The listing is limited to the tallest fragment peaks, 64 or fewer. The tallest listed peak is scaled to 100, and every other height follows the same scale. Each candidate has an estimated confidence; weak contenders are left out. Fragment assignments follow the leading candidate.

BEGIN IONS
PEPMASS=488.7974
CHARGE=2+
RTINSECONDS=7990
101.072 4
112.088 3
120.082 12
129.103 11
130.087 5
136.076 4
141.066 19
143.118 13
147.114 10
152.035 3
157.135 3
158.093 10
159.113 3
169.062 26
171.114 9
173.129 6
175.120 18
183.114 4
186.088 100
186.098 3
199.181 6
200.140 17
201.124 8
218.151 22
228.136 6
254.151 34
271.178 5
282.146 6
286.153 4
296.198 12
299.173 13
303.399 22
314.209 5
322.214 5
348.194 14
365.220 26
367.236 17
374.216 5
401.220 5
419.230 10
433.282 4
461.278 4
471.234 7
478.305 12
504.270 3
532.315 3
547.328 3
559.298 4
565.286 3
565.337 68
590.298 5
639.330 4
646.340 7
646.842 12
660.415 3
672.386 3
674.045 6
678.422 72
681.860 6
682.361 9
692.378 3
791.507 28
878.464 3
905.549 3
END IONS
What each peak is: 147.114 [y1+ +K]; 218.151 [y2+ +A]; 365.220 [y3+ +F]; 478.305 [y4+ +L]; 565.337 [y5+ +S]; 678.422 [y6+ +L]; 791.507 [y7+ +I]; 905.549 [y8+ +N]; 186.088 [b2+ +AN]; 299.173 [b3+ +I]; 129.103 [y1-H2O+]; 130.087 [y1-NH3+]; 200.140 [y2-H2O+]; 201.124 [y2-NH3+]; 348.194 [y3-NH3+]; 461.278 [y4-NH3+]; 547.328 [y5-H2O+]; 660.415 [y6-H2O+]; 169.062 [b2-NH3+]; 282.146 [b3-NH3+]; 158.093 [a2+]; 271.178 [a3+]; 228.136 [internal NI]; 296.198 [internal ILS-H2O]; 314.209 [internal ILS]; 419.230 [internal SLFA]; 120.082 [imm(F)]
Candidate peptides:
1) ANILSLFAK (prob. 0.99)
Molecular formula: C46H77N11O12
Intensity explained: 65%
Taxon: Drosophila melanogaster
Observed mass: 975.580 Da

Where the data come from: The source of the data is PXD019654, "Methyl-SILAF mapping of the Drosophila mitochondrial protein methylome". Species sampled: Drosophila melanogaster. Protease: trypsin. Fragmented by HCD.